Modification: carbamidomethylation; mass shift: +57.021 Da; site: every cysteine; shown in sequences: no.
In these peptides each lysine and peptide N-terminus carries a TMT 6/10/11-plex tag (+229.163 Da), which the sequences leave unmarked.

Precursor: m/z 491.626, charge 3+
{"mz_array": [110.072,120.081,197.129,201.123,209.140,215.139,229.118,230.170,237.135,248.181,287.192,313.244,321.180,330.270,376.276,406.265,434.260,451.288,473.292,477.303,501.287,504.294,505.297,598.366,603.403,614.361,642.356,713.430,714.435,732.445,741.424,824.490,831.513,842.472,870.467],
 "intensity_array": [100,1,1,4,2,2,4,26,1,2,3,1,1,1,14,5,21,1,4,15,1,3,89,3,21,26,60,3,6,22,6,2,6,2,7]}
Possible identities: {"GFAHVELNK": "99%"}
PTMs: only the fixed ones; Elemental formula: C62[13C]8H111N15[15N]2O17; Theoretical neutral mass: 1471.8553 Da; Share of listed intensity explained: 96%; Backbone bonds with an ion: 7 of 8; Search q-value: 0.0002; From protein: Sulfur carrier protein FdhD (fdhD, P64120); Protein's organism: Staphylococcus aureus; Precursor neutral mass: 1471.856 Da
Peak identities: 110.072: H immonium; 505.297: b3; 642.356: b4; 230.170: tag ion; 614.361: a4; 732.445: y4; 603.403: y3; 434.260: b2; 477.303: a3; 376.276: y1; 870.467: b6; 741.424: b5; 714.435: y4-H2O; 831.513: y5; 406.265: a2; 229.118: int. VE; 473.292: y2-NH3; 201.123: int. VE-CO; 287.192: b1; 713.430: a5; 209.140: int. HV-CO; 842.472: a6; 237.135: int. HV; 120.081: F immonium

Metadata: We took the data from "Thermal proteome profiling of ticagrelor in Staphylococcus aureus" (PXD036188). This one is from Staphylococcus aureus. Cells or lysate treated with ticagrelor doses, heated across a temperature range; soluble protein collected, processed by modified SP3, trypsin-digested, TMT-labelled, analysed by shotgun LC-MS/MS on a Q Exactive Orbitrap. Recorded for this sample: tmt mix: ticagrelor doses and temperatures (2D thermal proteome profiling). The digest was prepared with trypsin. Analysis was carried out on Q Exactive.